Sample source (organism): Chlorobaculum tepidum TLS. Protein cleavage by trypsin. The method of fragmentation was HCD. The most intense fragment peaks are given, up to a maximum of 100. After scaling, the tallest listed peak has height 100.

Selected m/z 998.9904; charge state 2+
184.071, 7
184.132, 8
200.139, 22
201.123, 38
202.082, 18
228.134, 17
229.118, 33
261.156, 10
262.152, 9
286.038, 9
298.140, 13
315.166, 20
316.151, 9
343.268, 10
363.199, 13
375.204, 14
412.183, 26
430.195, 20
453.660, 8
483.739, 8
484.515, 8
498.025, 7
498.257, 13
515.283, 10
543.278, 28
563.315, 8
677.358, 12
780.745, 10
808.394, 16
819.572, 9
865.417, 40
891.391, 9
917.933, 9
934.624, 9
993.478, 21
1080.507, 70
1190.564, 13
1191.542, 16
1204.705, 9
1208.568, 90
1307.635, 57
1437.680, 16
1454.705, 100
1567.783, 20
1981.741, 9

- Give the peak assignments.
  1454.705: y13; 1208.568: y11; 1080.507: y10; 1307.635: y12; 865.417: y8; 201.123: a2; 229.118: b2; 543.278: b5; 412.183: b4-H2O; 200.139: internal-NI-CO; 993.478: y9; 315.166: internal-LSN; 430.195: b4; 1567.783: y14; 202.082: internal-SN; 228.134: internal-NI; 1191.542: y11-NH3; 808.394: y7; 1437.680: y13-NH3; 375.204: internal-NIF; 1190.564: y11-H2O; 298.140: b3-H2O; 363.199: y3; 677.358: y6; 515.283: a5; 262.152: y2; 316.151: b3; 563.315: y5; 184.071: internal-SN-H2O

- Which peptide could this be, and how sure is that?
  DLSNIFVQSQGMNSLTSR (prob. 99%)

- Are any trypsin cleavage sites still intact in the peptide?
  None were missed.

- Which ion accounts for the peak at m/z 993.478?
  m/z 993.478, ion y9, the last 9 residues (QGMNSLTSR), charge 1+.

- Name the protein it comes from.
  AcrB/AcrD/AcrF family protein (CT2047, Q8KAV4), residues 795 to 812.

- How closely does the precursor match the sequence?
  m/z calculated: 998.9915. Resulting error: -1.1 ppm.